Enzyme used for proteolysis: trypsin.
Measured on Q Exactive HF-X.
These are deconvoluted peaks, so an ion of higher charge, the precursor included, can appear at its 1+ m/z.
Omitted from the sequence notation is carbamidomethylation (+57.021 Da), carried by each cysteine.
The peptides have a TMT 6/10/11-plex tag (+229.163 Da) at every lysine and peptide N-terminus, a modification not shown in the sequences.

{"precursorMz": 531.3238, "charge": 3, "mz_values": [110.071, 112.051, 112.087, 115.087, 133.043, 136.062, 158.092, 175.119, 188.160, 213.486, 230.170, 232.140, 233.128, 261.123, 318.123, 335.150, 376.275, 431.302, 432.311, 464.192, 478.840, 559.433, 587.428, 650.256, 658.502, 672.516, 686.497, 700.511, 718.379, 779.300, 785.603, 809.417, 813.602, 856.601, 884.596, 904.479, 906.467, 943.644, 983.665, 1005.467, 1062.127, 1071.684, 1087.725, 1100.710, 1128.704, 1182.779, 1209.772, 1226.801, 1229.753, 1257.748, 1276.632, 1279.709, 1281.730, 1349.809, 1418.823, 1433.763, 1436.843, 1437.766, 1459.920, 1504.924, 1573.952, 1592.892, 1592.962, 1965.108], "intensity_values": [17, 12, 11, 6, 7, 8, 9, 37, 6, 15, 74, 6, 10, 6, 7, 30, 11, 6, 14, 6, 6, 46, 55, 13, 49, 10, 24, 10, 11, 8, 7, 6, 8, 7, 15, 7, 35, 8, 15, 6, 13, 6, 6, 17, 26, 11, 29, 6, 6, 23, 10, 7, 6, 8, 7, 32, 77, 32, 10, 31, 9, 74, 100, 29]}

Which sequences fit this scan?
KVPTVSRPYS (99%)

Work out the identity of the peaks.
230.170: whole tag | 587.428: b_1 | 658.502: a_2 | 559.433: a_1 | 906.467: y_8 | 1209.772: b_7-NH3 | 686.497: b_2 | 983.665: b_5 | 884.596: b_4 | 112.087: imm R-NH3 | 856.601: a_4 | 1226.801: b_7 | 809.417: y_7

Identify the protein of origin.
Vesicle-trafficking protein SEC22b (SEC22B, O75396), residues 102 to 111.

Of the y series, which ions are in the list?
y7 and y8.

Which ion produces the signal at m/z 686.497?
The m/z 686.497 peak is b_2, meaning the first 2 residues (KV), charge 1+.